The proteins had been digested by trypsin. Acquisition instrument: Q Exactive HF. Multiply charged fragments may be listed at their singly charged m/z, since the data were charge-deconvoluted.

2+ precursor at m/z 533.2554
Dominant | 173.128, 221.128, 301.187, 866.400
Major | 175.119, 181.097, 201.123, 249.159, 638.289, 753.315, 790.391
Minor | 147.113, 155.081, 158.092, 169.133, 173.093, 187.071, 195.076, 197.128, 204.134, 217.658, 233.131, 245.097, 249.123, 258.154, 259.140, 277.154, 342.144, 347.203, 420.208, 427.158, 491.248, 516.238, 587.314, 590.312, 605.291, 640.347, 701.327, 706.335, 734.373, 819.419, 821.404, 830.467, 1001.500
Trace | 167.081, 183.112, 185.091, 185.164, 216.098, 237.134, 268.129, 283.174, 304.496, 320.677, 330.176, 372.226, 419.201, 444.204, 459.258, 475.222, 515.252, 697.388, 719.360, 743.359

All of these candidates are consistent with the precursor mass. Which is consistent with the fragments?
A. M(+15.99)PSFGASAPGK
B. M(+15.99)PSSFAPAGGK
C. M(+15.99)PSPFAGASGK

A (M(+15.99)PSFGASAPGK). The number of matched b and y ions is 9 for A, 5 for B and 5 for C.

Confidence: firm
Peaks accounted for:
147.113,y1
181.097,b2-CH4SO
204.134,y2
216.098,internal-GAS
221.128,y5-H2O++
245.097,b2
268.129,b3-CH4SO
283.174,y3-H2O
301.187,y3
372.226,y4
459.258,y5
587.314,y7
701.327,b8-CH4SO
734.373,y8
821.404,y9